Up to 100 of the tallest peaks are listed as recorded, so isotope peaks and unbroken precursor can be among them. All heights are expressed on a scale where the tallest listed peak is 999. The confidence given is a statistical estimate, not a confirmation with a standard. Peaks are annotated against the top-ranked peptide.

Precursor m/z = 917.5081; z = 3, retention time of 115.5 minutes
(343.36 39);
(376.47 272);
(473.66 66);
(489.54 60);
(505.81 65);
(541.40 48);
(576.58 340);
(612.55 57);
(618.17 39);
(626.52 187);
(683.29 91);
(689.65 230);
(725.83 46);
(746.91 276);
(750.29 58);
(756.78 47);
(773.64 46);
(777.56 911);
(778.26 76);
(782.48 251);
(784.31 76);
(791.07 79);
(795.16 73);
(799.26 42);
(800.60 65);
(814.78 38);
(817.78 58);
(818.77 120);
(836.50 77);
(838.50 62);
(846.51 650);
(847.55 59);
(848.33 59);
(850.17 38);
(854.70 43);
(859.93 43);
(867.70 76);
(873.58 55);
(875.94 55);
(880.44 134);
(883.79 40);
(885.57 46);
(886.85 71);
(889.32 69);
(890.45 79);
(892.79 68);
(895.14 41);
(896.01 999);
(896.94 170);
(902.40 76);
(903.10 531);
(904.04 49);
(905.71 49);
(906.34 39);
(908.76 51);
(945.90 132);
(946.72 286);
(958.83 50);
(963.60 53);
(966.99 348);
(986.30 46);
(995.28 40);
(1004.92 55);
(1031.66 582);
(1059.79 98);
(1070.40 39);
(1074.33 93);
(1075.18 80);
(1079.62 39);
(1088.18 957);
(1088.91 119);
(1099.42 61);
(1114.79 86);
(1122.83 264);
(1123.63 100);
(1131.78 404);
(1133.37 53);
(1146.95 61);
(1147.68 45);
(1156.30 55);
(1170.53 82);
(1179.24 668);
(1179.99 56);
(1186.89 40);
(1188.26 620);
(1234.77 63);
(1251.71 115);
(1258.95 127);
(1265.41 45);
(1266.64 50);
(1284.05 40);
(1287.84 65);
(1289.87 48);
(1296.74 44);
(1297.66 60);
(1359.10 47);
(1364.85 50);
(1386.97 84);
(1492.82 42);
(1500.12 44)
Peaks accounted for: 376.47 y1, 489.54 y2, 576.58 y3, 626.52 b8 2+, 683.29 b9 2+, 689.65 y4, 746.91 b10 2+, 782.48 b11 2+, 814.78 y12 2+, 818.77 y5, 846.51 b12 2+, 903.10 b13 2+, 946.72 y6, 966.99 b14 2+, 1031.66 b15 2+, 1059.79 y7, 1088.18 b16 2+, 1122.83 b17-H2O 2+, 1131.78 b17 2+, 1179.24 b18-H2O 2+, 1188.26 b18 2+, 1234.77 b8-NH3, 1251.71 b8, 1258.95 y9, 1364.85 b9, 1386.97 y10, 1500.12 y11
Shortlist: {"(+229.16)-QHEEQELQLQAQLQELSLK(+229.16)": "near certain"}
PTMs: a TMT 6/10/11-plex tag on the N-terminus and a TMT 6/10/11-plex tag on K19; Chemical formula: C114[13C]8H202N30[15N]2O39; Calculated monoisotopic mass: 2749.5016 Da; Share of listed intensity explained: 55%; Cleavages seen: 12 of 18; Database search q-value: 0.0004; Protein: Golgin subfamily A member 4 (Golga4, Q91VW5)

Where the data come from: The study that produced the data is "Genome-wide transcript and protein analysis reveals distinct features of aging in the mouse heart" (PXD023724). The origin of the sample is Mus musculus. Sample conditions: strain: Diversity Outbred; material: heart; mixed in run: 10 mice of ages 6, 12 and 18 months, both sexes. Digestion of the proteins employed trypsin. Spectra were acquired by CID fragmentation; the instrument was Orbitrap Fusion. The fragment scans are low resolution (about ±0.5 m/z).